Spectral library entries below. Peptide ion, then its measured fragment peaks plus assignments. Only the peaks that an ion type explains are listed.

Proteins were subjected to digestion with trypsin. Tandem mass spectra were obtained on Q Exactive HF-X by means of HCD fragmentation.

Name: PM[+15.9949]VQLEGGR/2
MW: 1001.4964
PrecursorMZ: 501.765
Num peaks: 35
101.073 10 imm(Q)
102.057 3 imm(E)
158.095 5 y1-NH3
175.122 12 y1
181.100 40 b2-CH4SO
215.141 3 LE-CO internal
217.104 8 a2
219.119 7 M[+15.9949]V-CO internal
228.138 6 VQ internal
232.143 2 y2
243.136 2 LE internal
245.099 89 b2
247.114 3 M[+15.9949]V internal
272.140 4 y3-NH3
280.170 6 b3-CH4SO
289.166 30 y3
316.173 4 a3
344.168 16 b3
401.186 2 y4-NH3
418.210 24 y4
421.235 3 y8-CH4SO^2
453.236 4 y8^2
469.763 61 prec-CH4SO^2
472.229 6 b4
493.251 4 prec-NH3^2
493.748 4 prec-NH3^2 iso1
514.269 2 y5-NH3
531.297 38 y5
641.349 6 y6-H2O
642.332 12 y6-NH3
659.357 57 y6
741.401 2 y7-NH3
758.427 100 y7
841.464 32 y8-CH4SO
905.463 19 y8
Match probability: 0.99

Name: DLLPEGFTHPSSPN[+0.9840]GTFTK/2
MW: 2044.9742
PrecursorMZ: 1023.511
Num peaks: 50
120.083 7 imm(F)
129.104 6 y1-H2O
130.088 3 y1-NH3
147.115 11 y1
201.126 27 a2
227.106 7 PE internal
229.122 61 b2
230.153 4 y2-H2O
248.164 16 y2
284.128 8 PEG internal
342.207 11 b3
395.235 10 y3
407.197 8 GTFT internal
431.199 5 PEGF internal
496.282 2 y4
532.245 6 PEGFT internal
553.306 27 y5
641.314 5 b12^2
669.310 18 PEGFTH internal
711.343 2 y13^2
739.860 9 y14^2
765.390 13 y7
772.390 4 b7
835.398 6 y8-NH3
843.909 8 y16-H2O^2
852.420 5 y8
852.910 100 y16^2
873.436 3 b8
900.946 2 y17-NH3^2
909.454 15 y17^2
921.449 2 y9-H2O
939.452 5 y9
966.000 6 y18^2
982.510 4 a9
992.504 7 b9-H2O
1010.510 14 b9
1014.507 6 prec-H2O^2
1015.004 13 prec-NH3^2
1018.502 5 y10-H2O
1036.511 62 y10
1155.559 4 y11-H2O
1173.561 11 y11
1274.617 10 y12
1281.626 3 b12
1421.678 2 y13
1422.688 3 y13 iso1
1478.721 5 y14
1493.717 6 b14
1607.748 3 y15
1704.808 19 y16
Match probability: 0.99

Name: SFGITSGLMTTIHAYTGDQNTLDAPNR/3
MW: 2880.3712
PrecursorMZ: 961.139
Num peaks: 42
110.073 4 imm(H)
120.083 10 imm(F)
143.120 22 GI-CO internal
171.115 6 GI internal
175.122 7 y1
207.116 71 a2
229.122 6 LD internal
235.111 44 b2
272.164 8 GIT internal
292.133 100 b3
377.224 39 a4
386.220 16 y3
405.221 13 b4
457.259 57 y4
488.256 6 b5-H2O
506.267 9 b5
572.289 10 y5
575.292 4 b6-H2O
685.373 10 y6
786.424 5 y7
836.899 12 y15^2
900.464 7 y8
943.964 5 y17^2
944.466 10 y17^2 iso1
994.495 9 y18^2
1011.502 4 y9-NH3
1028.532 12 y9
1060.014 18 y19^2
1116.556 7 y20^2
1136.564 4 y21-NH3^2
1145.070 23 y21^2
1180.072 5 y22-NH3^2
1188.587 32 y22^2
1200.579 10 y11
1230.098 5 y23-H2O^2
1230.610 10 y23-H2O^2 iso1
1239.111 61 y23^2
1301.627 11 y12
1324.164 20 y25^2
1464.693 14 y13
1535.732 14 y14
1672.792 14 y15
Match probability: 0.99